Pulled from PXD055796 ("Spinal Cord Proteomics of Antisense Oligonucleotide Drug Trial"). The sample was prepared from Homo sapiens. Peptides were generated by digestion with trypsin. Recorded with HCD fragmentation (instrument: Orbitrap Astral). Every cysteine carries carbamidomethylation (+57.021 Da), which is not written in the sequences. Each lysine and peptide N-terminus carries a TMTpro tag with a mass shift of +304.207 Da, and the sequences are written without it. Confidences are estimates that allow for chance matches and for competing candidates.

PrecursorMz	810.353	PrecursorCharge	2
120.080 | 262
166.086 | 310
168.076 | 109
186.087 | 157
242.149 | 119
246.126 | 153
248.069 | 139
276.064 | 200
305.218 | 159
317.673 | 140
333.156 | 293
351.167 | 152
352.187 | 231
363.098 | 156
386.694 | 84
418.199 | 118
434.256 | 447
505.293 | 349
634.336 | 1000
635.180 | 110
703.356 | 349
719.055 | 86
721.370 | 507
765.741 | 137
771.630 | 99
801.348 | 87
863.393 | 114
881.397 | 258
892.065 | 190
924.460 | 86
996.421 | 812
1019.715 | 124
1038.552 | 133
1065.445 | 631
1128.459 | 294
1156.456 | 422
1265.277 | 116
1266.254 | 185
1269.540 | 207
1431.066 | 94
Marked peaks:
166.086 → y1
351.167 → y3
434.256 → b1
505.293 → b2
634.336 → b3
721.370 → b4
881.397 → b5
996.421 → b6
1156.456 → b7
1269.540 → b8
333.156 → y3-H2O
703.356 → b4-H2O
863.393 → b5-H2O
1128.459 → a7
801.348 → precursor-H2O 2+
186.087 → internal QG
242.149 → internal LQ
248.069 → internal SC
276.064 → internal CD
363.098 → internal SCD
120.080 → immonium F
Putative peptide: EAESCDCLQGF - very high, 99%
Chemical formula: C60[13C]7H103N15[15N]2O25S2
Monoisotopic mass: 1618.6928 Da
Intensity explained: 69%
Backbone bonds with an ion: 9 of 10
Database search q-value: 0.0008
Observed mass: 1618.691 Da
Termini: one end was not made by the enzyme
Order taken from the database: Q9-G10